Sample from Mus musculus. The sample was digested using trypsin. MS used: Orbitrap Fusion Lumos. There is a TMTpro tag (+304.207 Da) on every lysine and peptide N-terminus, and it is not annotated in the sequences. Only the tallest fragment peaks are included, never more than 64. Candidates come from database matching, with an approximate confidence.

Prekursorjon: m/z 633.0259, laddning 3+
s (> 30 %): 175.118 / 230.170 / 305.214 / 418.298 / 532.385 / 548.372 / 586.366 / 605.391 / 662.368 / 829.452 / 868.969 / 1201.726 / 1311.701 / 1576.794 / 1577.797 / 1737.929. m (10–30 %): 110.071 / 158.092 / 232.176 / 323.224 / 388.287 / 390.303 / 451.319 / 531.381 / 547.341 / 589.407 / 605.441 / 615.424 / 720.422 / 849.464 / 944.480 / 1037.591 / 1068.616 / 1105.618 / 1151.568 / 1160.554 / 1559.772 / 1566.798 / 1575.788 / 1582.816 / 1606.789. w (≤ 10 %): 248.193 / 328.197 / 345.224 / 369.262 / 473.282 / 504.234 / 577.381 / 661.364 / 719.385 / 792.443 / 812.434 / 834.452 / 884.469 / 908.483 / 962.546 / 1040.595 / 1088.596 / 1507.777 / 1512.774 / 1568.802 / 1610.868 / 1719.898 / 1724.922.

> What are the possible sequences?
1. KSEDQDLQGLR - secure, 99%

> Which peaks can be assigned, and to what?
158.092 is y1-NH3; 175.118 is y1; 305.214 is tag ion; 328.197 is y3-NH3; 345.224 is y3; 369.262 is b1^2+; 473.282 is y4; 586.366 is y5; 829.452 is y7; 944.480 is y8; 1068.616 is b4; 1160.554 is y10; 1311.701 is b6

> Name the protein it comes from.
Methyl-CpG-binding protein 2 (Mecp2, Q9Z2D6), residues 12 to 22.

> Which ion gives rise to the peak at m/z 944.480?
The ion y8 accounts for m/z 944.480: the last 8 residues (DQDLQGLR), charge 1+.

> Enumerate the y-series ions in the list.
y1, y3, y4, y5, y7, y8 and y10.